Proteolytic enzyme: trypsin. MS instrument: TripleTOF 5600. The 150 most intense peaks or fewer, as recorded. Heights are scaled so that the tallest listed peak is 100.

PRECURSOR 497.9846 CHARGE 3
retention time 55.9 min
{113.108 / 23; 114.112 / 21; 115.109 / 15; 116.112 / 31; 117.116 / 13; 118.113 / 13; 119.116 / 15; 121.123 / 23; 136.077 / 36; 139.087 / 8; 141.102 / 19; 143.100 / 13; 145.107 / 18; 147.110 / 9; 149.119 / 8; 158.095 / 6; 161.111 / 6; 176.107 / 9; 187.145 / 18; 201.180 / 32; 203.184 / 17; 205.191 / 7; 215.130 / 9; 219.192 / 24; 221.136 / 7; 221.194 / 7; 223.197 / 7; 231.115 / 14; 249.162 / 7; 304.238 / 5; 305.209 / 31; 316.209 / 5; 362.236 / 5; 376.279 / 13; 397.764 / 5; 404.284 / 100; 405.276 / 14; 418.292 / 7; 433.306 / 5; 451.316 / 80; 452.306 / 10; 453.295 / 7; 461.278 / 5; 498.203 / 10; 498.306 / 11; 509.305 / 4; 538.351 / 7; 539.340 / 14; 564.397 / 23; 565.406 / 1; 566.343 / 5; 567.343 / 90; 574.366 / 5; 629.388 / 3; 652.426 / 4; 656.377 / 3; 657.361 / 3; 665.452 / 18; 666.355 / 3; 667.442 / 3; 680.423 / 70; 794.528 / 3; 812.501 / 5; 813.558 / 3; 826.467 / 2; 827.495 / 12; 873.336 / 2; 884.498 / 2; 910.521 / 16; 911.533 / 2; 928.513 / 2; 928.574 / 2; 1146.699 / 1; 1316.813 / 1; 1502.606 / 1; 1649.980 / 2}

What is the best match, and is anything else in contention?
{"(+304.21)-VYLFTIK(+304.21)": 0.99}

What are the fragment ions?
113.108 tag reporter; 114.112 tag reporter; 115.109 tag reporter; 116.112 tag reporter; 117.116 tag reporter; 118.113 tag reporter; 119.116 tag reporter; 121.123 tag reporter; 136.077 imm. Y; 305.209 cleaved tag; 376.279 a1; 397.764 y4-H2O(2+); 404.284 b1; 433.306 y1-H2O; 451.316 y1; 539.340 a2; 564.397 y2; 565.406 y2 13C; 567.343 b2; 652.426 a3; 665.452 y3; 680.423 b3; 812.501 y4; 827.495 b4; 910.521 b5-H2O

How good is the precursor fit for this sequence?
The theoretical m/z is 497.9847, which gives an error of -0.2 ppm.